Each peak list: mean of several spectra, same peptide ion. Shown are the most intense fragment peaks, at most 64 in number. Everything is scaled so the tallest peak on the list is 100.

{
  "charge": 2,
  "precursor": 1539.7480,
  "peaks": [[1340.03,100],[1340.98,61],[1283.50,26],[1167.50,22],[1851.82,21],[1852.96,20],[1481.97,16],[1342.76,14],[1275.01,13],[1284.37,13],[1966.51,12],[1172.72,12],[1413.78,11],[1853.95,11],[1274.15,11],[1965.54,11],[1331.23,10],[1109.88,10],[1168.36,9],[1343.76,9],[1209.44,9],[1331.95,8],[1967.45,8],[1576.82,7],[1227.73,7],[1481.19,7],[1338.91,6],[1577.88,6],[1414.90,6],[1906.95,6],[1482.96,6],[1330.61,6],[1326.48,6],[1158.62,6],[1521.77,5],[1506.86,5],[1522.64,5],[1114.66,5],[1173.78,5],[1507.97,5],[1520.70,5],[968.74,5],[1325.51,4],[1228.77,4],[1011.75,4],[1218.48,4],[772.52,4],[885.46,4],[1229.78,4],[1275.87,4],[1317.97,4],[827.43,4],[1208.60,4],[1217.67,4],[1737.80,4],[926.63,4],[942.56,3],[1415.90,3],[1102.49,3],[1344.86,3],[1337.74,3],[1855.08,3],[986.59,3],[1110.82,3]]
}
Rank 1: (itraq8)-C(cam)VAHLTGEGIAYC(cam)DLGPVDTMLPGEV 0.99
Modifications: an iTRAQ 8-plex tag on the N-terminus, carbamidomethylation on C1 and carbamidomethylation on C13; Molecular formula: C126[13C]7H212N33[15N]O43S3; Bond coverage: 12 of 25; Taxon: Arabidopsis thaliana
Fragment assignments:
* 772.52 = b4
* 885.46 = b5
* 942.56 = y9-H2O
* 968.74 = b6-H2O
* 986.59 = b6
* 1109.88 = b18^2+
* 1114.66 = y11
* 1167.50 = b19^2+
* 1172.72 = b8
* 1173.78 = b8 13C
* 1227.73 = y12
* 1228.77 = y12 13C
* 1283.50 = b21^2+
* 1340.03 = b22^2+
* 1342.76 = b10 or y13
* 1413.78 = b11
* 1414.90 = b11 13C
* 1576.82 = b12
* 1577.88 = b12 13C
* 1851.82 = b14
* 1852.96 = b14 13C
* 1906.95 = y18

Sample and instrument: The origin of the sample is Arabidopsis thaliana. Fragmentation was carried out by CID. Expect fragment mass errors of up to 0.5 m/z.